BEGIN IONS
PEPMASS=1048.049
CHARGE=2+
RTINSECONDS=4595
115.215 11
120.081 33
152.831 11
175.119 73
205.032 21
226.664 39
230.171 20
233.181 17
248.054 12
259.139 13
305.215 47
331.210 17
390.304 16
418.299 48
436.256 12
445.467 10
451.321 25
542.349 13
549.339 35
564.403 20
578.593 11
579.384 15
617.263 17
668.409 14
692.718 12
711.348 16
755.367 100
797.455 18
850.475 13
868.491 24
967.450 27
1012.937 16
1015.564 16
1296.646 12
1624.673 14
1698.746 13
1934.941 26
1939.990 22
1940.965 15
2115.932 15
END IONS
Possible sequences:
1) [TMTpro]-LMFTAFLPDSTGSFTR - 99%
Modified residues: a TMTpro tag on the N-terminus; Formula: C90[13C]7H148N20[15N]2O27S; Explained intensity: 53%; Species: Homo sapiens
Labelled peaks:
175.119 y1
755.367 y7
967.450 y9
418.299 b1
549.339 b2
797.455 b4
868.491 b5
1015.564 b6
259.139 y2-NH3
850.475 b5-H2O
390.304 a1
668.409 a3
120.081 imm. F
305.215 whole tag

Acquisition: Biological source: Homo sapiens. Sample conditions: strain: LNCaP; material: nuclear lysate. Peptides were produced with trypsin as the protease. The mass spectrometer used was Orbitrap Exploris 480, with HCD as the fragmentation method.